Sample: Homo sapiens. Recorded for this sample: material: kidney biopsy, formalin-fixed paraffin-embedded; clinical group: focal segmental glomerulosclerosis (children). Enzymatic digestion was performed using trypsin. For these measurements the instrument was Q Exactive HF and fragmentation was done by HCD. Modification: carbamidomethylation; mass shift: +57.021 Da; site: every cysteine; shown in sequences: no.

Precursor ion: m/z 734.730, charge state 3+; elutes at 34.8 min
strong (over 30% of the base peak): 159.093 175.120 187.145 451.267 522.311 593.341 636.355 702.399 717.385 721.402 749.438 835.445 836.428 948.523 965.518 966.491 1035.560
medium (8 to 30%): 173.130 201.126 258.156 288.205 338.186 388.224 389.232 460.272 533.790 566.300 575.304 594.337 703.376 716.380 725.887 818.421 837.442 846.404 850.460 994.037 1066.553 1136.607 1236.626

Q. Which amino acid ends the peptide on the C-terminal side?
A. R = arginine.

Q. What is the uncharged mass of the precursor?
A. By the relation M = (m/z − 1.00728) × 3, M is 2201.168 Da.

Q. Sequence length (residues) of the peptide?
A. 20 residues in total.

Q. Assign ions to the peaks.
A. {"y_1 +R": 175.120, "y_2 +Y": 338.186, "y_3 +L": 451.267, "y_4 +A": 522.311, "y_5 +A": 593.341, "y_6 +Q": 721.402, "y_7 +N": 835.445, "y_8 +L": 948.523, "y_9 +S": 1035.560, "y_10 +T": 1136.607, "b_6": 636.355, "b_7 +L": 749.438, "b_9 +TD": 965.518, "b_10 +T": 1066.553, "b_10^2": 533.790, "y_7-NH3": 818.421, "y_18-NH3^2": 966.491, "b_11-H2O^2": 575.304, "b_12-H2O": 1236.626, "int SL-CO": 173.130, "int SL": 201.126}

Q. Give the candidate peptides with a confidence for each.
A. RPPDAVLTDTTSLNQAALYR
Confidence: 0.99

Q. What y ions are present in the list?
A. y1, y2, y3, y4, y5, y6, y7, y8, y9 and y10.

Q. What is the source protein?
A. Peroxisomal multifunctional enzyme type 2 (HSD17B4, P51659), residues 487 to 506.

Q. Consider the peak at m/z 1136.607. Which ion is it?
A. Identity of m/z 1136.607: y_10 - the last 10 residues (TSLNQAALYR), charge 1+.

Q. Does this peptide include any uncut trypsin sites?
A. It has none.